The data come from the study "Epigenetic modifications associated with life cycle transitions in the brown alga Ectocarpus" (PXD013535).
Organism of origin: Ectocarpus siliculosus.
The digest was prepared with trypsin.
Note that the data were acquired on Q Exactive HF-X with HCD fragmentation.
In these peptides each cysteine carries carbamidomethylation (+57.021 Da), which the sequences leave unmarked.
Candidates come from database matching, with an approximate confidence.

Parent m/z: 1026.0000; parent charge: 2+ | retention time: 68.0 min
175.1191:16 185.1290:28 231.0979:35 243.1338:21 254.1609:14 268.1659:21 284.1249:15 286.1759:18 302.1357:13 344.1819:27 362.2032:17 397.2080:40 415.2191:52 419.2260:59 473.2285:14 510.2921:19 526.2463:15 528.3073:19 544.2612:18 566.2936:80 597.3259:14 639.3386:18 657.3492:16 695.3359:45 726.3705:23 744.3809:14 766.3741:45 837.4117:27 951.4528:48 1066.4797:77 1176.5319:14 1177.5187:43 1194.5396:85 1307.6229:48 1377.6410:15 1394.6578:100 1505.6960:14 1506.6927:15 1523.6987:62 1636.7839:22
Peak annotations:
362.2032,y3
419.2260,y4
566.2936,y5
695.3359,y6
766.3741,y7
837.4117,y8
951.4528,y9
1066.4797,y10
1194.5396,y11
1307.6229,y12
1394.6578,y13
1523.6987,y14
1636.7839,y15
185.1290,b2
286.1759,b3
415.2191,b4
528.3073,b5
657.3492,b6
744.3809,b7
1176.5319,y11-H2O
1177.5187,y11-NH3
1377.6410,y13-NH3
1505.6960,y14-H2O
268.1659,b3-H2O
397.2080,b4-H2O
510.2921,b5-H2O
639.3386,b6-H2O
726.3705,b7-H2O
231.0979,int(TE)
243.1338,int(EL)
284.1249,int(ATE-H2O)
302.1357,int(ATE)
344.1819,int(TEL)
1506.6927,y14-H2O 13C
Top hit: LATELESLQDNAAEFGSQK (0.99)
Formula: C87H139N23O34 | Precursor error: -0.0 ppm | Cleavages seen: 15 of 18 | From protein: Uncharacterized protein (Esi_0046_0075, D7G1W5) | Protein positions: 16-34 | Observed mass: 2049.985 Da | Order taken from the database: L1-A2, S17-K19